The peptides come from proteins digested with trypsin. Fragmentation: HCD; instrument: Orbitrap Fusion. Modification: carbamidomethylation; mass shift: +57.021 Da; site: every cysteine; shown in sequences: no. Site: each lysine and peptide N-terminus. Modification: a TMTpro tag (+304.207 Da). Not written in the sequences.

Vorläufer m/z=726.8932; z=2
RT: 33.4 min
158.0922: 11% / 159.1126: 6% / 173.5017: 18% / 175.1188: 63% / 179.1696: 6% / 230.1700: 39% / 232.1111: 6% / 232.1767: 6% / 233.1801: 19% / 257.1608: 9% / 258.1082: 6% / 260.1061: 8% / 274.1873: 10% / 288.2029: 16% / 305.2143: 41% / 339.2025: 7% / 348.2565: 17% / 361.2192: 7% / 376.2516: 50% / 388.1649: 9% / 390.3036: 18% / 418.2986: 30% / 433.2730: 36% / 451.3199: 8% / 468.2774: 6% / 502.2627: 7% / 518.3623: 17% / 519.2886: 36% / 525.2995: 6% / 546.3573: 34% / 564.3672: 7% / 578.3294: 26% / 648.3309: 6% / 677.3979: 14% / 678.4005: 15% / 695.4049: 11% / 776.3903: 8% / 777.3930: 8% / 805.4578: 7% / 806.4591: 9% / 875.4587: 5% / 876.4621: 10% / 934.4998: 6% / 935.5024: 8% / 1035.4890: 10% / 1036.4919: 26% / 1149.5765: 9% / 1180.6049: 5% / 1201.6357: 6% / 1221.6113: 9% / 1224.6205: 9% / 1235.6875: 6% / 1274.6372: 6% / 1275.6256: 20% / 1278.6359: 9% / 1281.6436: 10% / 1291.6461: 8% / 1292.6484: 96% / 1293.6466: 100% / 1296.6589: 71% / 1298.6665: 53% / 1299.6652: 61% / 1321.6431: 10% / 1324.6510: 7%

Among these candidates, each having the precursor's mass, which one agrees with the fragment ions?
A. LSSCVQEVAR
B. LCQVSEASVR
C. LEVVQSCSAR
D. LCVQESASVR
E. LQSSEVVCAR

D

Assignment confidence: firm, 99%
Peak annotations:
  175.1188 y1
  305.2143 tag ion
  519.2886 y5
  418.2986 b1
  578.3294 b2
  390.3036 a1
  677.3979 b3
  158.0922 y1-NH3
  1035.4890 y9
  274.1873 y2
  257.1608 y2-NH3
  388.1649 internal CVQ
  776.3903 y7
  935.5024 b5 13C
  361.2192 y3
  805.4578 b4
  502.2627 y5-NH3
  934.4998 b5
  648.3309 y6
  875.4587 y8